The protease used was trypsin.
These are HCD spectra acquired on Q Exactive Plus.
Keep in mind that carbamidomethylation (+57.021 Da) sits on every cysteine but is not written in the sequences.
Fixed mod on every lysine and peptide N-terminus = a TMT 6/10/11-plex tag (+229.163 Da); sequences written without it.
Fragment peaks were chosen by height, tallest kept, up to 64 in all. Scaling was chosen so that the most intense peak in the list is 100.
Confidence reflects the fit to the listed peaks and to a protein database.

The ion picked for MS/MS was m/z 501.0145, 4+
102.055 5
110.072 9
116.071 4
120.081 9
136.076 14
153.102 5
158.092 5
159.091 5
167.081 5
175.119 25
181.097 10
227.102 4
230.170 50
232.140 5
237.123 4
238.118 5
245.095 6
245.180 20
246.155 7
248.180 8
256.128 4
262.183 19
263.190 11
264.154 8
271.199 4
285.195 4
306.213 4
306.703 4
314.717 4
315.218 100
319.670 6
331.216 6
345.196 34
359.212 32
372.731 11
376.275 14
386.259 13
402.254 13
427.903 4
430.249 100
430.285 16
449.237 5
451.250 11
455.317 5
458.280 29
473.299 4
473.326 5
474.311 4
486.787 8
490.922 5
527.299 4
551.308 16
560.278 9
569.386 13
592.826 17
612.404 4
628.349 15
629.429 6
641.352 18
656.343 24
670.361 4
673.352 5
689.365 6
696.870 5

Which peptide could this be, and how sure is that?
* EAPEPM[Oxidation]ELDDPKR 99%

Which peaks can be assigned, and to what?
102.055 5 immonium E
110.072 9 ?
116.071 4 ?
120.081 9 ?
136.076 14 ?
153.102 5 ?
158.092 5 y1-NH3
159.091 5 ?
167.081 5 ?
175.119 25 y1
181.097 10 ?
227.102 4 int(PE)
230.170 50 cleaved tag
232.140 5 ?
237.123 4 ?
238.118 5 ?
245.095 6 int(PM[Oxidation])
245.180 20 ?
246.155 7 ?
248.180 8 ?
256.128 4 ?
262.183 19 ?
263.190 11 ?
264.154 8 ?
271.199 4 ?
285.195 4 ?
306.213 4 ?
306.703 4 y3-NH3(2+)
314.717 4 ?
315.218 100 y3(2+)
319.670 6 ?
331.216 6 a1
345.196 34 ?
359.212 32 b1
372.731 11 y4(2+)
376.275 14 ?
386.259 13 ?
402.254 13 a2
427.903 4 ?
430.249 100 b2
430.285 16 ?
449.237 5 y9(3+)
451.250 11 ?
455.317 5 int(PK)
458.280 29 ?
473.299 4 ?
473.326 5 ?
474.311 4 ?
486.787 8 y6(2+)
490.922 5 ?
527.299 4 b3
551.308 16 y7(2+)
560.278 9 ?
569.386 13 ?
592.826 17 ?
612.404 4 y3-NH3
628.349 15 a4
629.429 6 y3
641.352 18 y9-CH4SO(2+)
656.343 24 b4
670.361 4 ?
673.352 5 y9(2+)
689.365 6 ?
696.870 5 ?

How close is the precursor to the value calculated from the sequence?
The mass error is -0.1 ppm, as the calculated m/z is 501.0145.

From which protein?
Signal transducer and activator of transcription 1 (Stat1, P42225), residues 686 to 698.

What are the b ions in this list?
b1, b2, b3 and b4.

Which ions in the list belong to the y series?
y1, y3, y4, y6, y7 and y9.